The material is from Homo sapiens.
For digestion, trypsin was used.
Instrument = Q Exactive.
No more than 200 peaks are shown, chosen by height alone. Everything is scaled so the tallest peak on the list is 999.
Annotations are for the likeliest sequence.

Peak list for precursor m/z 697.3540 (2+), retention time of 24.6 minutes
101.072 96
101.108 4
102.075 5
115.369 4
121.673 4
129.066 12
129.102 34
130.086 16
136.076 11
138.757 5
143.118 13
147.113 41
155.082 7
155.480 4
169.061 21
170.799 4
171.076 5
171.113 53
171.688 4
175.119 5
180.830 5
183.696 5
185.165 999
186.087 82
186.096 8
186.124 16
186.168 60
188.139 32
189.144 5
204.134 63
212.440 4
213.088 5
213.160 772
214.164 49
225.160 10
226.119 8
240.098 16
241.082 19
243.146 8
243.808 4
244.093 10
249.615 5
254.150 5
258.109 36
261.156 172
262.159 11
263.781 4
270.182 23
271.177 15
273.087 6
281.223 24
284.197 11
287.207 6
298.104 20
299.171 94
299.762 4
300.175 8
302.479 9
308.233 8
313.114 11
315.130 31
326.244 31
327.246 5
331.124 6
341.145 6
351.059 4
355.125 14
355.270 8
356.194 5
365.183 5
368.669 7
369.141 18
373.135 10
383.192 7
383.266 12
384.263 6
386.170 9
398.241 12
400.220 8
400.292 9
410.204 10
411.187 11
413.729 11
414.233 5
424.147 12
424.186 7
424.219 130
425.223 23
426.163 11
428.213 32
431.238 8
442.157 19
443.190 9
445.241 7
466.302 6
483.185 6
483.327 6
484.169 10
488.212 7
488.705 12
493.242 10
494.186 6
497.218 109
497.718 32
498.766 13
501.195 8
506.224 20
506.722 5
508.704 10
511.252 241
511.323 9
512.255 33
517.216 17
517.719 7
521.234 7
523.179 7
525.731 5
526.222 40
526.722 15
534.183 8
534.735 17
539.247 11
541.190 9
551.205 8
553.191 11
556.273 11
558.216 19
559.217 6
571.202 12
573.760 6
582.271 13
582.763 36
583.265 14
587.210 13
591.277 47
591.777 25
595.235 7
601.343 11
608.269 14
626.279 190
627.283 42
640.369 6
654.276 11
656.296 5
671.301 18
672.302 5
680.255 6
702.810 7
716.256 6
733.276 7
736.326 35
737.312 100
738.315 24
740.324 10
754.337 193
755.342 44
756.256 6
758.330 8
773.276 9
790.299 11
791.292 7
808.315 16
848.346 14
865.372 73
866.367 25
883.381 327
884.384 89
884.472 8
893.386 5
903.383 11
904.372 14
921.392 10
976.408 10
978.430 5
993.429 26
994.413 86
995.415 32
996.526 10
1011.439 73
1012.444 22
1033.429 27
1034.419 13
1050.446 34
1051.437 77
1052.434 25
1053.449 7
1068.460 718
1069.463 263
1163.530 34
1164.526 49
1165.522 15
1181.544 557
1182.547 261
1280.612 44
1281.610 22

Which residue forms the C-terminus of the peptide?
Lysine (K).

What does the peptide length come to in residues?
It has 13 residues.

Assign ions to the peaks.
y1 = 147.11, y2 = 204.13, y3 = 261.16, y4 = 424.22, y5 = 511.25, y6 = 626.28, y7 = 754.34, y8 = 883.38, y9 = 1011.44, y9²⁺ = 506.22, y10 = 1068.46, y10²⁺ = 534.74, y11 = 1181.54, y11²⁺ = 591.28, y12 = 1280.61, b2 = 213.16, b3 = 326.24, b4 = 383.27, b5 = 511.32, b6 = 640.37, y1-H2O = 129.10, y1-NH3 = 130.09, y2-H2O = 186.12, y3-H2O = 243.15, y5-H2O = 493.24, y6-H2O = 608.27, y7-H2O = 736.33, y7-NH3 = 737.31, y7-H2O²⁺ = 368.67, y8-H2O = 865.37, y9-H2O = 993.43, y9-NH3 = 994.41, y9-H2O²⁺ = 497.22, y10-H2O = 1050.45, y10-NH3 = 1051.44, y10-H2O²⁺ = 525.73, y10-NH3²⁺ = 526.22, y11-H2O = 1163.53, y11-NH3 = 1164.53, y11-H2O²⁺ = 582.27, y11-NH3²⁺ = 582.76, b3-H2O = 308.23, a2 = 185.17, a4 = 355.27, a5 = 483.33, LG-CO internal = 143.12, LG internal = 171.11, GQ internal = 186.09, QE-H2O internal = 240.10, QD internal = 244.09, QE internal = 258.11, VLG internal = 270.18, LGQ internal = 299.17, QDS-H2O internal = 313.11, GQE internal = 315.13, QDS internal = 331.12, EQD-H2O internal = 355.13, EQD internal = 373.14, QEQ internal = 386.17, VLGQ internal = 398.24, LGQE internal = 428.21, GQEQ internal = 443.19, QDSY internal = 494.19, QEQD internal = 501.20, Imm-Q = 101.07, Imm-K = 101.11, Imm-Y = 136.08, Imm-Q M+1 = 102.08, b2 M+1 = 214.16, y3 M+1 = 262.16, LGQ internal M+1 = 300.18, b3 M+1 = 327.25, y4 M+1 = 425.22, y9-H2O²⁺ M+1 = 497.72, y9²⁺ M+1 = 506.72, y5 M+1 = 512.26, y10-NH3²⁺ M+1 = 526.72, y11-NH3²⁺ M+1 = 583.27, y11²⁺ M+1 = 591.78, y6 M+1 = 627.28, y7-NH3 M+1 = 738.32, y7 M+1 = 755.34, y8-H2O M+1 = 866.37, y8 M+1 = 884.38, y9-NH3 M+1 = 995.42, y9 M+1 = 1012.44, y10-NH3 M+1 = 1052.43, y10 M+1 = 1069.46, y11-NH3 M+1 = 1165.52, y11 M+1 = 1182.55, y12 M+1 = 1281.61

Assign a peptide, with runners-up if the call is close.
IVLGQEQDSYGGK (0.99)

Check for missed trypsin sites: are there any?
There are none.